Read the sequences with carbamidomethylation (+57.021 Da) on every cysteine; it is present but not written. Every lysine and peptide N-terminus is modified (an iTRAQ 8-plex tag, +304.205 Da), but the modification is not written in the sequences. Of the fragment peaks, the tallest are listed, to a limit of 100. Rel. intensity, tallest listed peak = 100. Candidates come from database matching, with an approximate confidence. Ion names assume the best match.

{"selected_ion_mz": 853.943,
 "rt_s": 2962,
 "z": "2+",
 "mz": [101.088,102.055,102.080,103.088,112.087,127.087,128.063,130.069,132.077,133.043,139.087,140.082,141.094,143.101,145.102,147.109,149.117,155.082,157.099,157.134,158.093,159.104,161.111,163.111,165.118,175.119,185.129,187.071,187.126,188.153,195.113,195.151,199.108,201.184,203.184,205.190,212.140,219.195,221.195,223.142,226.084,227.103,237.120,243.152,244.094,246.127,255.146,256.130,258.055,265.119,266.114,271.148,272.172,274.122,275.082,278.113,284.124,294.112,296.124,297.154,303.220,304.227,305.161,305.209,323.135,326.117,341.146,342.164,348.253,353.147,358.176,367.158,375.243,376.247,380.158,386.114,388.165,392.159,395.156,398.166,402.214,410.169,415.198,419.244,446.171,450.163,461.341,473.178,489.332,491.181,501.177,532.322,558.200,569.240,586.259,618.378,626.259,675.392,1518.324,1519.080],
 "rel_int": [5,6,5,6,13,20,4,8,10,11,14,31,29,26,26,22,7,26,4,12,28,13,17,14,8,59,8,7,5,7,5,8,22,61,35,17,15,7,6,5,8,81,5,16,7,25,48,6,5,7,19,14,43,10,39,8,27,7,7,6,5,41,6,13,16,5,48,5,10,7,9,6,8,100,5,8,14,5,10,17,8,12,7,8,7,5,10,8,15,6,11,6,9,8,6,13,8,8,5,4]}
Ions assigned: 376.247 b1 | 175.119 y1 | 255.146 y2-NH3 | 341.146 internal PEN | 272.172 y2 | 158.093 y1-NH3 | 284.124 internal EGP | 266.114 internal EGP-H2O | 398.166 internal GPEN | 323.135 internal PEN-H2O | 489.332 b2 | 388.165 internal NCL | 112.087 immonium R-NH3 | 305.209 cleaved tag | 618.378 b3 | 133.043 immonium C(cam) | 501.177 internal PENC | 461.341 a2 | 348.253 a1 | 419.244 y3 | 675.392 b4 | 402.214 y3-NH3 | 532.322 y4 | 102.055 immonium E
Sequences that fit:
- ALEGPENCLFPR, probability 99%
Mods: only the fixed ones; Calculated mass: 1705.8764 Da; Bonds covered: 8 of 11; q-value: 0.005; Source protein: Neurobeachin (Nbea, A0A8I6AP41)

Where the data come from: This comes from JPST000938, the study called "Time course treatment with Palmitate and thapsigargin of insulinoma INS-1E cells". Source organism: Rattus rattus. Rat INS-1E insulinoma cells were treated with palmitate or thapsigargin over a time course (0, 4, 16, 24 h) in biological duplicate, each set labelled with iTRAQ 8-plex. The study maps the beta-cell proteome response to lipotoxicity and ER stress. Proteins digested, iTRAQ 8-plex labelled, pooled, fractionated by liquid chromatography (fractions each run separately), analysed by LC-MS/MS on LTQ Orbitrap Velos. Conditions of this sample: material: INS-1E insulinoma cells; strain: INS-1E. Digestion: trypsin. MS2 spectra: HCD, acquired on LTQ Orbitrap Velos.